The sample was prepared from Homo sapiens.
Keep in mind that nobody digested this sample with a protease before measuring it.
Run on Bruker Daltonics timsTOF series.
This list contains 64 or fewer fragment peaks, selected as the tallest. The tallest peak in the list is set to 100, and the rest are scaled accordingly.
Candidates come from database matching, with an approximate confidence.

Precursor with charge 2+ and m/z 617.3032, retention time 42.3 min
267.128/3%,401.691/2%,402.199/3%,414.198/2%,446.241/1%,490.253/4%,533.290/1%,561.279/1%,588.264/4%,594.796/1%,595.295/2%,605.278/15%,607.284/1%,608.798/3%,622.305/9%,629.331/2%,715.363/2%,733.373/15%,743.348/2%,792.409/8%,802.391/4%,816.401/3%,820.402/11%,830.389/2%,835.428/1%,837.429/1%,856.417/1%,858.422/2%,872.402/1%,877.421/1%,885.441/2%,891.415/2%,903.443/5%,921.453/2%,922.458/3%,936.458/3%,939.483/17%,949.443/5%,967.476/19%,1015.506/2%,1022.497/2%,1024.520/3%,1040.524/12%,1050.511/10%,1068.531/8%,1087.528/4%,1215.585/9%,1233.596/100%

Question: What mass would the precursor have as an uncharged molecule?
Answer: In daltons, 1232.592, from (m/z − 1.00728) × 2.

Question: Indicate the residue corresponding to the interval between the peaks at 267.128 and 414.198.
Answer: The spacing of 147.070 matches phenylalanine (F), whose residue mass is 147.068.

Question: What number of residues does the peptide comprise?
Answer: 9 residues.

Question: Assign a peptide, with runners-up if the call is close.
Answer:
1. RWFDKSFTF (prob. 99%)

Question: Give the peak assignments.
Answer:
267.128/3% y2,401.691/2% ?,402.199/3% b6-NH3(2+),414.198/2% y3,446.241/1% ?,490.253/4% b3,533.290/1% ?,561.279/1% ?,588.264/4% b4-NH3,594.796/1% ?,595.295/2% ?,605.278/15% b4,607.284/1% ?,608.798/3% prec-NH3(2+),622.305/9% ?,629.331/2% y5,715.363/2% b5-H2O,733.373/15% b5,743.348/2% ?,792.409/8% a6,802.391/4% b6-H2O,816.401/3% ?,820.402/11% b6,830.389/2% ?,835.428/1% ?,837.429/1% ?,856.417/1% ?,858.422/2% ?,872.402/1% ?,877.421/1% ?,885.441/2% ?,891.415/2% y7,903.443/5% ?,921.453/2% ?,922.458/3% ?,936.458/3% ?,939.483/17% a7,949.443/5% b7-H2O,967.476/19% b7,1015.506/2% ?,1022.497/2% ?,1024.520/3% ?,1040.524/12% a8,1050.511/10% b8-H2O,1068.531/8% b8,1087.528/4% ?,1215.585/9% ?,1233.596/100% prec